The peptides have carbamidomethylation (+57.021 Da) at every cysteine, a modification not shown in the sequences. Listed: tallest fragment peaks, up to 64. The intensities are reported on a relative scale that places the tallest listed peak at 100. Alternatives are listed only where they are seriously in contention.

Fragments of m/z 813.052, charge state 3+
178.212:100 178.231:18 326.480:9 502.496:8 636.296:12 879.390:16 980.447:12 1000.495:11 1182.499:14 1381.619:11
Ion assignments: 636.296: y5+, 879.390: y7+ +GW, 980.447: y8+ +T, 1182.499: y10+ +SD
Sequence: K[GG]NFPAIGGTGPTSDTGWGCMLR - uncertain
Precursor neutral mass: 2436.134 Da

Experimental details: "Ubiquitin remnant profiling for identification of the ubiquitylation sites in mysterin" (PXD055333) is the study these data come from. Sample: Homo sapiens. The sample: strain: HEK293T; material: cells; genotype: mysterin ATPase mutant (K2426A/K2775A) overexpression; extract: K-ε-GG ubiquitin remnant peptide enrichment. Proteolysis was carried out with trypsin. Peptides were fragmented with HCD and the spectra were recorded on Orbitrap Fusion Lumos.